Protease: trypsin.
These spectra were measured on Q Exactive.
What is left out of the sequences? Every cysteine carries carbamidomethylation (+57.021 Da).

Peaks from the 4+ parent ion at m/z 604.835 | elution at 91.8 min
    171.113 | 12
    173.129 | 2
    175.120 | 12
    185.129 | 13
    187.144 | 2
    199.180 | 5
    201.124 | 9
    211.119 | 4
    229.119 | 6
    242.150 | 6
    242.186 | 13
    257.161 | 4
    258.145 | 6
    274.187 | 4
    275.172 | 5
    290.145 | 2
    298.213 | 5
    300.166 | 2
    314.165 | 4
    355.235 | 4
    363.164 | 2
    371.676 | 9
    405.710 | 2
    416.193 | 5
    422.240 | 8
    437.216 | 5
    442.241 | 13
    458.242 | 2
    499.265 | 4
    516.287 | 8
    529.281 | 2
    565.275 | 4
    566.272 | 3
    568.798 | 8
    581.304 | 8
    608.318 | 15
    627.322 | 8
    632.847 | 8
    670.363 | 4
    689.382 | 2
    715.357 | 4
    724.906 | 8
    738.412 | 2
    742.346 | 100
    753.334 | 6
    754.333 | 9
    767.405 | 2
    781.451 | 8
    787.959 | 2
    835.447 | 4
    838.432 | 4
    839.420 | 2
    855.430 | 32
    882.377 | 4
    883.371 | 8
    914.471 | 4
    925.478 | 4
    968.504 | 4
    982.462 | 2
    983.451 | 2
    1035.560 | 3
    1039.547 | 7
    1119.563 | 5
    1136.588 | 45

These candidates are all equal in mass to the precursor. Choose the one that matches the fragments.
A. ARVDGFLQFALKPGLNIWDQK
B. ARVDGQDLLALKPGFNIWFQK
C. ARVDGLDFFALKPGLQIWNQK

It's B: ARVDGQDLLALKPGFNIWFQK. Ion matches (b and y): 3 for A, 18 for B and 3 for C.

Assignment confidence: confident
Fragment annotation: 742.35: b7; 1136.59: y9; 855.43: b8; 608.32: y4; 242.19: int LK; 442.24: b4; 185.13: int LA; 201.12: int DL-CO; 371.68: b7++; 781.45: y13++; 724.91: y12++; 632.85: y10++; 568.80: y9++; 422.24: y3; 627.32: b6; 1039.55: b10; 258.15: y2-NH3; 229.12: int DL; 298.21: int LLA; 1119.56: y9-NH3; 416.19: int PGFN; 275.17: y2; 257.16: y2-H2O; 715.36: int PGFNIW; 499.27: b5; 211.12: b2-NH3; 835.45: y6; 968.50: b9; 314.17: b6++; 363.16: b7-NH3++
Likely interfering peptide: GLETTLDVVEGMQFDR (3+, m/z 603.96): 171.11: b2; 175.12: y1; 290.15: y2; 437.22: y3; 565.28: y4; 753.33: y6; 882.38: y7